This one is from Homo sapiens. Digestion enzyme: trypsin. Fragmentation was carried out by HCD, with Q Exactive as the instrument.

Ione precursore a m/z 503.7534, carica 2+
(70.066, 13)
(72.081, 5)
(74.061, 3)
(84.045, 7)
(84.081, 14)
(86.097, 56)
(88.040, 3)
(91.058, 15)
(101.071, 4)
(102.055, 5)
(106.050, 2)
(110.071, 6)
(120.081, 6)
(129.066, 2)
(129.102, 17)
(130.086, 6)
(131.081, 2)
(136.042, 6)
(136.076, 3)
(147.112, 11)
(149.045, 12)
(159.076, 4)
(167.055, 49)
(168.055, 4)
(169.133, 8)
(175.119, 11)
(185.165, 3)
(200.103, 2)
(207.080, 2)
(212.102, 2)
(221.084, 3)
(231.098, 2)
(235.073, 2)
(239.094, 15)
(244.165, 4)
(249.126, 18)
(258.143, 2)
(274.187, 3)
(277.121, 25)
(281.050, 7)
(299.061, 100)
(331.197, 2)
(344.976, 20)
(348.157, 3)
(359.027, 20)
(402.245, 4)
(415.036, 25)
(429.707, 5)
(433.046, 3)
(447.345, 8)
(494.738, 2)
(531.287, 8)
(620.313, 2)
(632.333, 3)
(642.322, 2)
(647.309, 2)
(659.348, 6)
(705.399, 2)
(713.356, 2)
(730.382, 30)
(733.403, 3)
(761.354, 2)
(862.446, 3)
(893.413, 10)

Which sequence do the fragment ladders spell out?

Precursor at m/z 503.7534 and 2+, hence neutral mass 1005.492 Da.

y ions, from the C-terminus, starting at water plus a proton (19.018):
y1 175.119: +156.101 = R
y2 274.187: +99.068 = V
y3 402.245: +128.058 = Q
y4 531.287: +129.042 = E
y5 659.348: +128.061 = Q
y6 730.382: +71.034 = A
y7 893.413: +163.031 = M(+31.99)
Gap between the last y ion and the whole peptide (MH+): 113.09 = L/I

b series, read from the N-terminus, beginning at a proton (1.007):
b2 277.121: +276.114 = maybe E + F; order not shown
b3 348.157: +71.036 = A

The assignment is LM[Dioxidation]AQEQVR, and calculation gives its mass as 1005.491 Da. The ladders do not distinguish L from I.

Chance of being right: 0.90
Assignments:
- immonium L/I, 86.097
- y(6), 730.382
- b(2), 277.121
- a(2), 249.126
- y(1), 175.119
- y(7), 893.413
- y(4), 531.287
- immonium E-H2O, 84.045
- y(5), 659.348
- immonium V, 72.081
- immonium E, 102.055
- y(3), 402.245
- immonium Q, 101.071
- b(3), 348.157
- y(2), 274.187
- y(5)-NH3, 642.322
- y(6)-NH3, 713.356